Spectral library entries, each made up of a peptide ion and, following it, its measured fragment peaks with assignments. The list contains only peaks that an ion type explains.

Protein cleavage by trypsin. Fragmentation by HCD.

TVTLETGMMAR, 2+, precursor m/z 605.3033
	158.093; I=23 "y1-NH3"
	173.129; I=1000 "a2"
	175.119; I=125 "y1"
	187.145; I=319 "internal-TL-CO"
	197.129; I=20 "internal-TL-H2O"
	201.124; I=334 "b2"
	215.139; I=126 "internal-TL"
	243.134; I=19 "internal-LE"
	246.156; I=39 "y2"
	284.161; I=126 "b3-H2O"
	290.117; I=23 "internal-TGM"
	302.171; I=144 "b3"
	344.183; I=31 "internal-TLE"
	360.171; I=29 "y3-NH3"
	377.198; I=45 "y3"
	397.246; I=41 "b4-H2O"
	508.238; I=35 "y4"
	565.260; I=186 "y5"
	666.307; I=422 "y6"
	777.339; I=89 "y7-H2O"
	795.350; I=582 "y7"
	908.433; I=274 "y8"
	991.472; I=48 "y9-H2O"
	1009.482; I=783 "y9"
Assignment confidence: almost certain, 99%

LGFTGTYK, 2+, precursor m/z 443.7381
	120.081; I=876 "imm F"
	129.102; I=174 "y1-H2O"
	130.086; I=95 "y1-NH3"
	136.076; I=172 "imm Y"
	143.118; I=179 "a2"
	147.113; I=175 "y1"
	171.113; I=211 "b2"
	177.102; I=59 "internal-GF-CO"
	205.097; I=33 "internal-GF"
	221.128; I=65 "internal-FT-CO"
	242.113; I=67 "internal-TGT-H2O"
	249.123; I=54 "internal-FT"
	260.124; I=62 "internal-TGT"
	288.134; I=36 "internal-GFT-H2O"
	292.165; I=52 "y2-H2O"
	306.145; I=44 "internal-GFT"
	310.176; I=348 "y2"
	407.192; I=32 "internal-FTGT"
	411.224; I=97 "y3"
	450.237; I=55 "y4-H2O"
	468.246; I=238 "y4"
	551.283; I=78 "y5-H2O"
	569.293; I=518 "y5"
	698.353; I=50 "y6-H2O"
	716.362; I=288 "y6"
	755.373; I=166 "y7-H2O"
	773.383; I=1000 "y7"
Assignment confidence: almost certain, 99%

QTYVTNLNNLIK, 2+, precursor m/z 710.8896
	129.102; I=180 "y1-H2O"
	130.086; I=194 "y1-NH3"
	136.076; I=1000 "imm Y"
	147.113; I=429 "y1"
	212.103; I=347 "b2-H2O"
	230.114; I=254 "b2"
	487.323; I=183 "y4"
	701.887; I=287 "precursor-H2O(2+)"
	828.493; I=302 "y7"
	929.539; I=820 "y8"
	1028.616; I=294 "y9"
	1030.492; I=209 "b9-H2O"
	1191.674; I=244 "y10"
Assignment confidence: highly likely, 90%

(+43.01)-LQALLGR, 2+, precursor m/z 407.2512
	101.071; I=293 "imm Q"
	129.102; I=412 "a1"
	157.097; I=151 "b1"
	157.134; I=38 "internal-AL-CO"
	158.093; I=56 "y1-NH3"
	175.119; I=158 "y1"
	185.128; I=53 "internal-AL"
	215.114; I=57 "y2-NH3"
	232.141; I=212 "y2"
	268.129; I=47 "b2-NH3"
	285.156; I=153 "b2"
	313.187; I=64 "internal-QAL"
	328.198; I=64 "a3"
	339.167; I=34 "b3-NH3"
	345.225; I=339 "y3"
	356.193; I=85 "b3"
	441.281; I=30 "y4-NH3"
	458.309; I=318 "y4"
	529.346; I=1000 "y5"
	640.377; I=221 "y6-NH3"
	657.404; I=395 "y6"
Assignment confidence: highly likely, 85%